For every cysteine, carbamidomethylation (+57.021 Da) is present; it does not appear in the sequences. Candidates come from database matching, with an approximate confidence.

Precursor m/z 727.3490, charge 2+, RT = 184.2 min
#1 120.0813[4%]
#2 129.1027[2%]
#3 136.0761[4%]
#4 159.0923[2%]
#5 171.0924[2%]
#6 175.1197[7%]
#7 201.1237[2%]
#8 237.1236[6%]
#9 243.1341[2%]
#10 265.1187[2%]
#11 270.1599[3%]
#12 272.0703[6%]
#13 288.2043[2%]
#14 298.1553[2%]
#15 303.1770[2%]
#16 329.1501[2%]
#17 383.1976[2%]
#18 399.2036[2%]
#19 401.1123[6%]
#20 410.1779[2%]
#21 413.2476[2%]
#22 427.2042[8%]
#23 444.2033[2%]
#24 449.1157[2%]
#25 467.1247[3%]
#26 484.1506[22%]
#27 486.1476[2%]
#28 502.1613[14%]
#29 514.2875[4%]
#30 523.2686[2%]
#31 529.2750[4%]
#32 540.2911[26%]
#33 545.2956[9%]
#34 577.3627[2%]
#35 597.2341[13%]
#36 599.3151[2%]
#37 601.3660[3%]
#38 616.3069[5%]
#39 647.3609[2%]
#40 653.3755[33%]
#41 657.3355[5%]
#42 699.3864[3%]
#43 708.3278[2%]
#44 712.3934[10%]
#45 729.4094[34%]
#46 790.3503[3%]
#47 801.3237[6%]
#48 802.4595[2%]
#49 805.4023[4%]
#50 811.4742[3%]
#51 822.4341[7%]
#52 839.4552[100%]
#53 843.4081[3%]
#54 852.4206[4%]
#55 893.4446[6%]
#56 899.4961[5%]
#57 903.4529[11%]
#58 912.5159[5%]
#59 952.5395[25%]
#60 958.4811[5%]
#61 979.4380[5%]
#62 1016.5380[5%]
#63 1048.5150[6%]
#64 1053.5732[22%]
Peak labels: 175.1197: y1, 427.2042: y3, 540.2911: y4, 653.3755: y5, 839.4552: y6, 952.5395: y7, 1053.5732: y8, 272.0703: b2, 401.1123: b3, 502.1613: b4, 801.3237: b6, 410.1779: y3-NH3, 523.2686: y4-NH3, 822.4341: y6-NH3, 484.1506: b4-H2O, 597.2341: b5-H2O, 159.0923: immonium W
Candidates, best first:
* CQ[Ammonia-loss]ETLWILHDR 75%
Neutral mass: 1452.683 Da

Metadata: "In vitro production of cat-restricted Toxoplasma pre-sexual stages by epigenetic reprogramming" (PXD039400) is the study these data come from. The study covers Homo sapiens and Toxoplasma gondii RH. The sample: strain: RH AP2XII-1 mAID / AP2XI-2 mAID; material: infected human foreskin fibroblast cells; genotype: AP2XII-1 and AP2XI-2 conditional double knockdown (auxin-inducible degron); treatment: indole-3-acetic acid (AP2 depletion); time: 48 h; medium: DMEM with 10% fetal bovine serum. Proteins were subjected to digestion with trypsin. Recorded on Q Exactive HF.